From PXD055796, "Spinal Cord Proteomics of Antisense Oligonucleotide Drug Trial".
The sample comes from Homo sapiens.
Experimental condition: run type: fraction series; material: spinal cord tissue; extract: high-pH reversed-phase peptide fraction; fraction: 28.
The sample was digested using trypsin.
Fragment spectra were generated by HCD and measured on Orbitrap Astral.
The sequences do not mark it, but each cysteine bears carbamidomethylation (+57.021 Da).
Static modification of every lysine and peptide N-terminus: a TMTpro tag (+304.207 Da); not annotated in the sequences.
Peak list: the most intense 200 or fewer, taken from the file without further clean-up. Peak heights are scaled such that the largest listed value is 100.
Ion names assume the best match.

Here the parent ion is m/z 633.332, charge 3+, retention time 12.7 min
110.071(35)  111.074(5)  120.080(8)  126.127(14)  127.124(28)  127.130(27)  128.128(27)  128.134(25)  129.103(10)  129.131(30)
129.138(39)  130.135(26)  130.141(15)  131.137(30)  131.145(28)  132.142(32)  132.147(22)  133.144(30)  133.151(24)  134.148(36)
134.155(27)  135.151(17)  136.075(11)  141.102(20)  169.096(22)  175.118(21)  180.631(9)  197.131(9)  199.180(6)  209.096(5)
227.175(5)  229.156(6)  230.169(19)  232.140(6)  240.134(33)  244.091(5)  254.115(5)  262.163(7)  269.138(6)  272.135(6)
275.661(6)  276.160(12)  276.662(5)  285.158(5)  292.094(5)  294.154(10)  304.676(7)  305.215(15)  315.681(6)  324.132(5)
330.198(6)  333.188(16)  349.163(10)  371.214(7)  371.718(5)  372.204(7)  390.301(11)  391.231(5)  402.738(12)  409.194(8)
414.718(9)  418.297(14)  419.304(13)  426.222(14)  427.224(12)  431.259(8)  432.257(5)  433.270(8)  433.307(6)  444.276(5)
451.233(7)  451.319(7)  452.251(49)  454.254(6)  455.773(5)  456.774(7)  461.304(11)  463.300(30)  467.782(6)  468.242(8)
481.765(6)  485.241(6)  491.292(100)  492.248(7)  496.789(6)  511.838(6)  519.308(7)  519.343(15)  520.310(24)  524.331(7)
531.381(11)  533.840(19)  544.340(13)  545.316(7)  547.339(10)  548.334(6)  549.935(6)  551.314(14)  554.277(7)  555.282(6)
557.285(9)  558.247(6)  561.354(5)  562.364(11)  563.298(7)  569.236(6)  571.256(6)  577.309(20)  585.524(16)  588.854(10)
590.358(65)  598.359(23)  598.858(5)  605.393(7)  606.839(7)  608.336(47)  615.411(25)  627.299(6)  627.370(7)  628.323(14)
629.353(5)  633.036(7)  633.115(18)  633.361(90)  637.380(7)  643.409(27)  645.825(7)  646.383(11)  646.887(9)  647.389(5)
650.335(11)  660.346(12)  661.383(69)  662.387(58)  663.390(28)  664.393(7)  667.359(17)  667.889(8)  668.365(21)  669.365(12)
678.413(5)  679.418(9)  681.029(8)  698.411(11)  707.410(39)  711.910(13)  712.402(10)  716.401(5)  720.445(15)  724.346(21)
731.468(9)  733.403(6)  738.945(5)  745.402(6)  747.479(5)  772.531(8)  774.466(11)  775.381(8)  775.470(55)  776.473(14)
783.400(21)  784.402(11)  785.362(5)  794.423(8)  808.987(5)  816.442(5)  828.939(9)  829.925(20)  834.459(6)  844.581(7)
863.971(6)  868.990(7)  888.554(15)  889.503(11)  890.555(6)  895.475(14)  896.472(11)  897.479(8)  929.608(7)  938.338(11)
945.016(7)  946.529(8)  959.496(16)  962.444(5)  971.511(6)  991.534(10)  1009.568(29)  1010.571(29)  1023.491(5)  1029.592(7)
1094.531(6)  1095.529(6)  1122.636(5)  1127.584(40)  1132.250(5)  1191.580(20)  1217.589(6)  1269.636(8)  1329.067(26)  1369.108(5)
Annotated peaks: {"126.127": "tag reporter", "127.124": "tag reporter", "127.130": "tag reporter", "128.128": "tag reporter", "128.134": "tag reporter", "129.131": "tag reporter", "129.138": "tag reporter", "130.135": "tag reporter", "130.141": "tag reporter", "131.137": "tag reporter", "131.145": "tag reporter", "132.142": "tag reporter", "132.147": "tag reporter", "133.144": "tag reporter", "133.151": "tag reporter", "134.148": "tag reporter", "134.155": "tag reporter", "135.151": "tag reporter", "175.118": "y_1", "232.140": "y_2", "305.215": "intact tag", "333.188": "y_3", "452.251": "b_1", "544.340": "b_3-CH4SO", "551.314": "b_2", "577.309": "y_5", "608.336": "b_3", "643.409": "b_4-CH4SO", "645.825": "y_12++", "660.346": "y_6-CH4SO", "707.410": "b_4", "724.346": "y_6", "946.529": "b_7", "959.496": "y_9-CH4SO", "1023.491": "y_9", "1094.531": "y_10", "1095.529": "y_10 iso1", "1127.584": "y_11-CH4SO", "1191.580": "y_11"}
Call: M(+15.99)VGVPAALDM(+15.99)MLTGR [95%]
Mods: oxidation on M1 and oxidation on M10; Molecular formula: C74[13C]7H141N19[15N]2O24S3; Calculated monoisotopic mass: 1896.9796 Da; Bonds covered: 12 of 14; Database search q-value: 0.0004; Neutral mass: 1896.974 Da; Order taken from the database: L8-D9, M11-L12
Probable second peptide in the scan: LENLLLLDLQHNR/3 at m/z 632.37, with y_3 426.222, b_2 547.339, y_4 554.277, b_3 661.383, y_5 667.359, b_4 774.466, y_7 895.475